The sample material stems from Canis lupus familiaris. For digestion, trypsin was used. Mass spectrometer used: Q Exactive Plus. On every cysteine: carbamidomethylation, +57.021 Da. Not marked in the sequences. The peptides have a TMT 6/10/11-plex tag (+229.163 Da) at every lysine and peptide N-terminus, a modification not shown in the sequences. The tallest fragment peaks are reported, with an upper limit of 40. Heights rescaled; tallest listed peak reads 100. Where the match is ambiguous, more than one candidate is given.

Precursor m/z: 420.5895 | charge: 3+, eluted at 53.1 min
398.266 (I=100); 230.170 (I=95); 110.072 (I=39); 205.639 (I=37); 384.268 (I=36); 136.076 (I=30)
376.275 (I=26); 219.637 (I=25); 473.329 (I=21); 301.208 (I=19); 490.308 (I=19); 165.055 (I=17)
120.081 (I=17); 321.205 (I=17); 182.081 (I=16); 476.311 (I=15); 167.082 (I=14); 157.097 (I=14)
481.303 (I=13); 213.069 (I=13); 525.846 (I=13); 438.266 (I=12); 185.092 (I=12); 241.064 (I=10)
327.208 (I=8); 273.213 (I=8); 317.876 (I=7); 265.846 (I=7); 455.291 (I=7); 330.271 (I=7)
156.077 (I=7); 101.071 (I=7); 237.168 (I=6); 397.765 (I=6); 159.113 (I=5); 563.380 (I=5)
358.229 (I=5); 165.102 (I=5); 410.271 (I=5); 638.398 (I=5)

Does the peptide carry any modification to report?
No, none.

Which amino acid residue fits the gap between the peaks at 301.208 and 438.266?
Observed 137.058, residue mass 137.059, matched to histidine (H).

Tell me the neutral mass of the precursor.
1258.747 Da; that is (m/z − 1.00728) times 3.

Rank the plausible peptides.
AHKPSVY [strong]

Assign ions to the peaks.
110.072 = immonium H | 136.076 = immonium Y | 182.081 = y1 | 219.637 = b2++ | 230.170 = whole tag | 273.213 = a1 | 301.208 = b1 | 398.266 = b3++ | 410.271 = a2 | 438.266 = b2 | 481.303 = b5-H2O++ | 490.308 = b5++

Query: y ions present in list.
y1.

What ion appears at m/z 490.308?
Ion: b5++. m/z: 490.308. Corresponds to the first 5 residues (AHKPS), charge 2+.

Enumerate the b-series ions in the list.
b1, b2, b3 and b5.